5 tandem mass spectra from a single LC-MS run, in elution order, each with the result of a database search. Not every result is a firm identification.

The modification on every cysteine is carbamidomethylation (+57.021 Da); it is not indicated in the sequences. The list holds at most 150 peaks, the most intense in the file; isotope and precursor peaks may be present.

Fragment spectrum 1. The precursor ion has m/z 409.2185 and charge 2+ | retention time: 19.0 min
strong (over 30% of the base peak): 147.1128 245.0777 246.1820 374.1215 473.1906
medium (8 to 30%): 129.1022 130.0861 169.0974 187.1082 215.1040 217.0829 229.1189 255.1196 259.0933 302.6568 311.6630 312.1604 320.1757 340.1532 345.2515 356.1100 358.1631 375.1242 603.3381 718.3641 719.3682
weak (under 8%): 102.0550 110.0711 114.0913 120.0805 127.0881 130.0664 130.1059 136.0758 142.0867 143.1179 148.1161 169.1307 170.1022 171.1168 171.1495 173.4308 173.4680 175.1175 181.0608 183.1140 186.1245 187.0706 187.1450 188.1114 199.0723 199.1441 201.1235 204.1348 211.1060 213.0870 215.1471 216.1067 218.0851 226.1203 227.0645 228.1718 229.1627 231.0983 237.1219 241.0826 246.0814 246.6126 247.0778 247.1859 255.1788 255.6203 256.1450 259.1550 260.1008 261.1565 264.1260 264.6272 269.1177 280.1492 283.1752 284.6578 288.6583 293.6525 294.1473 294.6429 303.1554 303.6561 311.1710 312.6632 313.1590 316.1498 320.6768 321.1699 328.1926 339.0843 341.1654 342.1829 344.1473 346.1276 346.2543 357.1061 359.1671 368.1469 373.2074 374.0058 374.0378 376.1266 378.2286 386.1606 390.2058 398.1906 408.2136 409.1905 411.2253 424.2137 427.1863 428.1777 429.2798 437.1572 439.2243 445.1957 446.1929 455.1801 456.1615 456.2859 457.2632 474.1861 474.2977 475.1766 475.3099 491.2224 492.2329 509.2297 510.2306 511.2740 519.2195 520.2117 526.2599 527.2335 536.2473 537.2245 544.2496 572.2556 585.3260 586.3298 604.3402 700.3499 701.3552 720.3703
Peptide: VDEEVVK (99%)
Annotated peaks:
147.11: y1 +K
246.18: y2 +V
345.25: y3 +V
474.30: y4 +E
603.34: y5 +E
718.36: y6 +D
215.10: b2 +VD
344.15: b3 +E
473.19: b4 +E
572.26: b5 +V
129.10: y1-H2O
130.09: y1-NH3
228.17: y2-H2O
456.29: y4-H2O
457.26: y4-NH3
585.33: y5-H2O
700.35: y6-H2O
455.18: b4-H2O
187.11: a2
316.15: a3
445.20: a4
340.15: int EEV-H2O
356.11: int DEE-H2O
358.16: int EEV
374.12: int DEE
102.06: imm E
130.11: y1-H2O iso1
148.12: y1 iso1
188.11: a2 iso1
216.11: b2 iso1
247.19: y2 iso1
346.25: y3 iso1
359.17: int EEV iso1
375.12: int DEE iso1
376.13: int DEE iso2
586.33: y5-H2O iso1
604.34: y5 iso1
701.36: y6-H2O iso1
719.37: y6 iso1
720.37: y6 iso2

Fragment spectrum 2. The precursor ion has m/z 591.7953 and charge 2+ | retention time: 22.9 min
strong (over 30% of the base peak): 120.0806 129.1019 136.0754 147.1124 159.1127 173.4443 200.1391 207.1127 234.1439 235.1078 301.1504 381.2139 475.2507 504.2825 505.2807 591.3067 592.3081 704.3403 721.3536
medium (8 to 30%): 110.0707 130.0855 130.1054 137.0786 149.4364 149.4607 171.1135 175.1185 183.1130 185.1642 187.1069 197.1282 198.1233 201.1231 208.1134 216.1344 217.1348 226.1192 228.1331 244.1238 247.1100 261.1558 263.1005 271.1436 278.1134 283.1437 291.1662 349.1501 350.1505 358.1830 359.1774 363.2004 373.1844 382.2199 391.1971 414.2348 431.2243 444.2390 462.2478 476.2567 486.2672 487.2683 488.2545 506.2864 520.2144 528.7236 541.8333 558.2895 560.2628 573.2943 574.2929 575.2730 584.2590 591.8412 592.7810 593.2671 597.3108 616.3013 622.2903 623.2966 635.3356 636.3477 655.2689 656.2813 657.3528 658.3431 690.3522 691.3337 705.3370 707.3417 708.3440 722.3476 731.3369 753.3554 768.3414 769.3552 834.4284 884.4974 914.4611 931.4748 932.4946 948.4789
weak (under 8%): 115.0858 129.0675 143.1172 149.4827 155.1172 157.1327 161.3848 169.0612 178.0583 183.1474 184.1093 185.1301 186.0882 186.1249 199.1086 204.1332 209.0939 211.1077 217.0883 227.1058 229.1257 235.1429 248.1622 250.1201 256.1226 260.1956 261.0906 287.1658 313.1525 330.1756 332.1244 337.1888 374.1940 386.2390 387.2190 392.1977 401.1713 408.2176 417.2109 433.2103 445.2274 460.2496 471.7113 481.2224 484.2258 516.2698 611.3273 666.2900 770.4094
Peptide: AYNIVM(+15.99)PSSGK (99%)
Annotated peaks:
147.11: y1 +K
204.13: y2 +G
291.17: y3 +S
475.25: y5 +PS
622.29: y6 +M(+15.99)
721.35: y7 +V
948.48: y9 +NI
235.11: b2 +AY
349.15: b3 +N
129.10: y1-H2O
130.09: y1-NH3
186.12: y2-H2O
187.11: y2-NH3
229.13: y5-H2O²⁺
558.29: y6-CH4SO
657.35: y7-CH4SO
332.12: b3-NH3
207.11: a2
391.20: int YNI
136.08: imm Y
130.11: y1-H2O iso1
137.08: imm Y iso1
208.11: a2 iso1
350.15: b3 iso1
392.20: int YNI iso1
476.26: y5 iso1
623.30: y6 iso1

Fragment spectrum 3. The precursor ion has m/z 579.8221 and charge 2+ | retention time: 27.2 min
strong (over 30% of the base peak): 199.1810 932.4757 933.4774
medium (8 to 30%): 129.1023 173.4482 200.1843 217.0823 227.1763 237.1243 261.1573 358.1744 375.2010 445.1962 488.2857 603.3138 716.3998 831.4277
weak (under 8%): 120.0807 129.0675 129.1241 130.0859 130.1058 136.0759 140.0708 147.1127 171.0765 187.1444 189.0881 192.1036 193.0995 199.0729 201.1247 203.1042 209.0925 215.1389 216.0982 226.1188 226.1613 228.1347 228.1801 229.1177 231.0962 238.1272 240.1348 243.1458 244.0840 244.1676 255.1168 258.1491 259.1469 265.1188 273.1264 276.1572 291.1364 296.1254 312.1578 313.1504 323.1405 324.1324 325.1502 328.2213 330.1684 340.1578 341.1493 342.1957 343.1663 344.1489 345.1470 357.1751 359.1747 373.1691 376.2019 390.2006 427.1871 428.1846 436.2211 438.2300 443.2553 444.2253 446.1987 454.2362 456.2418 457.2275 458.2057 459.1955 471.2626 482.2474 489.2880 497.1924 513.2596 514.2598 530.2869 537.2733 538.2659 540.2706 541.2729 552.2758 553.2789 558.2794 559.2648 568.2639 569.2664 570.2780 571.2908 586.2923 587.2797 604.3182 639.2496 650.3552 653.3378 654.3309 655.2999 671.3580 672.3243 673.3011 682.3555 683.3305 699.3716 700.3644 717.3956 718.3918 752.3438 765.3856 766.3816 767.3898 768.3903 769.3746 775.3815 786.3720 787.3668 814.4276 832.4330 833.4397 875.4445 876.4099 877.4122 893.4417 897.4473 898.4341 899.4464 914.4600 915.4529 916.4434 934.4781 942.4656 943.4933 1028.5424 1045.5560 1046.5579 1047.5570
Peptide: IITDLDLNNK (50%); or LITDLDLNNK (50%)
These differ only by I and L, which have the same mass.
Annotated peaks, assuming the first:
147.11: y1 +K
261.16: y2 +N
375.20: y3 +N
488.29: y4 +L
603.31: y5 +D
716.40: y6 +L
831.43: y7 +D
932.48: y8 +T
1045.56: y9 +I
227.18: b2 +II
328.22: b3 +T
443.26: b4 +D
671.36: b6 +LD
129.10: y1-H2O
130.09: y1-NH3
243.15: y2-H2O
358.17: y3-NH3
471.26: y4-NH3
586.29: y5-NH3
699.37: y6-NH3
914.46: y8-H2O
915.45: y8-NH3
1028.54: y9-NH3
199.18: a2
187.14: int IT-CO
189.09: int TD-CO
199.07: int TD-H2O
201.12: int DL-CO
215.14: int IT
217.08: int TD
228.13: int LN
229.12: int DL
312.16: int ITD-H2O
330.17: int ITD
343.17: int DLN
344.15: int DLD
445.20: int TDLD
130.11: y1-H2O iso1
200.18: a2 iso1
228.18: b2 iso1
359.17: y3-NH3 iso1
376.20: y3 iso1
446.20: int TDLD iso1
489.29: y4 iso1
604.32: y5 iso1
832.43: y7 iso1
833.44: y7 iso2
933.48: y8 iso1
934.48: y8 iso2
1046.56: y9 iso1
1047.56: y9 iso2

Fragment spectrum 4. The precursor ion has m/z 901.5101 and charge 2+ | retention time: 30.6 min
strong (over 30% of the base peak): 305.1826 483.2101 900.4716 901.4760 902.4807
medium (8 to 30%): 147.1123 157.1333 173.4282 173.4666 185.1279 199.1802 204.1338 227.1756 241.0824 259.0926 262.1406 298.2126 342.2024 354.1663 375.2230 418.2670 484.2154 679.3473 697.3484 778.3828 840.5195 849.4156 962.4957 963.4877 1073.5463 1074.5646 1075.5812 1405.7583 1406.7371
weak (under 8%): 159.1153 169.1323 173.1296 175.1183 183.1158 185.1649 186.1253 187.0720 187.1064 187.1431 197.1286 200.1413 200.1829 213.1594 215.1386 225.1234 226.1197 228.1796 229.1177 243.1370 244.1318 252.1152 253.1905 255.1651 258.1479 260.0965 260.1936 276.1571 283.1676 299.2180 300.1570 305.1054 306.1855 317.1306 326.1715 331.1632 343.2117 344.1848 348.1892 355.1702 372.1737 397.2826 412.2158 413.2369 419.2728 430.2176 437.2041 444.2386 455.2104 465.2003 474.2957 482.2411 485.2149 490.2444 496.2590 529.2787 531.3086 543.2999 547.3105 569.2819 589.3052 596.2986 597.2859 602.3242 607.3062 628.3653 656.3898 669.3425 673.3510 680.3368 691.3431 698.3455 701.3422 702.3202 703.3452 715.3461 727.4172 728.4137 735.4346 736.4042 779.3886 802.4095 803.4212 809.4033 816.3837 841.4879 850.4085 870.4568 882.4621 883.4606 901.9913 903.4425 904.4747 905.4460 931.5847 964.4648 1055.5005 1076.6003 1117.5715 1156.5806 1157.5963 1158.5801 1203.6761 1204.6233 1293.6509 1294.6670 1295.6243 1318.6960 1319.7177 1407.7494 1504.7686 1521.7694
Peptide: ALLVSDKILASCGVLDK (99%)
Annotated peaks:
147.11: y1 +K
262.14: y2 +D
375.22: y3 +L
474.30: y4 +V
531.31: y5 +G
691.34: y6 +C
778.38: y7 +S
849.42: y8 +A
962.50: y9 +L
1075.58: y10 +I
1203.68: y11 +K
1318.70: y12 +D
1405.76: y13 +S
185.13: b2 +AL
298.21: b3 +L
397.28: b4 +V
840.52: b8
244.13: y2-H2O
529.28: y10-H2O²⁺
157.13: a2
317.13: int CGV
331.16: int SDK
299.22: b3 iso1
779.39: y7 iso1

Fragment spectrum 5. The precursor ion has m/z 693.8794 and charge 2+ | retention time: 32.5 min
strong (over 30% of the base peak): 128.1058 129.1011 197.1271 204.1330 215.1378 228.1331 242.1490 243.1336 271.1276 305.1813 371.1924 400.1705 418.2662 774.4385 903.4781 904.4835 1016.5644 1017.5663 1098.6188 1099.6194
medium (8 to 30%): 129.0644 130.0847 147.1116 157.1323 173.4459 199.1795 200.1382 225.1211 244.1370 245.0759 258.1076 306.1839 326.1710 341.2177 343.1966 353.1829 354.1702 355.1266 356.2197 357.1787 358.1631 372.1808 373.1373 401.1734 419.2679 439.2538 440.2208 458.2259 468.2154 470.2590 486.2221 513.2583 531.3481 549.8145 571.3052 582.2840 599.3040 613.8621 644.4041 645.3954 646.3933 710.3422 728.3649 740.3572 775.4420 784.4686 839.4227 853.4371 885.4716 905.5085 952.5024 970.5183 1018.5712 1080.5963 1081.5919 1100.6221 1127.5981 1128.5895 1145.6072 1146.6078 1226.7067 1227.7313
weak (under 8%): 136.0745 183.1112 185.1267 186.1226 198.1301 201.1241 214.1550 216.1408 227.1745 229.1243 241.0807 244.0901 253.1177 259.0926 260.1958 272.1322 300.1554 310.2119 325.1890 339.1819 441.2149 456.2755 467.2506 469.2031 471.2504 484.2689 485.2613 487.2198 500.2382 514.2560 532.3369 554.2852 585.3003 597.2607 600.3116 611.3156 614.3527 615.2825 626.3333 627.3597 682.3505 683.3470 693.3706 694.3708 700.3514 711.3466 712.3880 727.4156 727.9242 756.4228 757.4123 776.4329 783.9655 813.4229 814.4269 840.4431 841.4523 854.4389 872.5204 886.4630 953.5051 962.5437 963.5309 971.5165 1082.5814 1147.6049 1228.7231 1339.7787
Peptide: GALELEENILTGK (99%)
Annotated peaks:
147.11: y1 +K
204.13: y2 +G
305.18: y3 +T
418.27: y4 +L
531.35: y5 +I
645.40: y6 +N
774.44: y7 +E
903.48: y8 +E
1016.56: y9 +L
1145.61: y10 +E
129.06: b2 +GA
242.15: b3 +L
371.19: b4 +E
484.27: b5 +L
1082.58: b10
129.10: y1-H2O
130.08: y1-NH3
186.12: y2-H2O
756.42: y7-H2O
757.41: y7-NH3
885.47: y8-H2O
886.46: y8-NH3
1127.60: y10-H2O
353.18: b4-H2O
214.16: a3
343.20: a4
341.22: int NIL
355.13: int EEN-H2O
356.22: int LEL
357.18: int ENI
373.14: int EEN
470.26: int ENIL
485.26: int LELE
486.22: int LEEN
306.18: y3 iso1
419.27: y4 iso1
646.39: y6 iso1
775.44: y7 iso1
904.48: y8 iso1
1017.57: y9 iso1
1018.57: y9 iso2
1146.61: y10 iso1
1147.60: y10 iso2

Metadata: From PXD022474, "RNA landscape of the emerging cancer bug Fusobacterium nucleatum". The sample was prepared from Fusobacterium nucleatum subsp. nucleatum ATCC 23726. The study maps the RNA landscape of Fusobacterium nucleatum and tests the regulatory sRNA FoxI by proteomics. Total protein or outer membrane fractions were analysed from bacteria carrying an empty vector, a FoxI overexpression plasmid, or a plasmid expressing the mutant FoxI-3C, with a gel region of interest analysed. Enzymatic digestion was performed using trypsin. Which instrument and fragmentation? Orbitrap Fusion and HCD.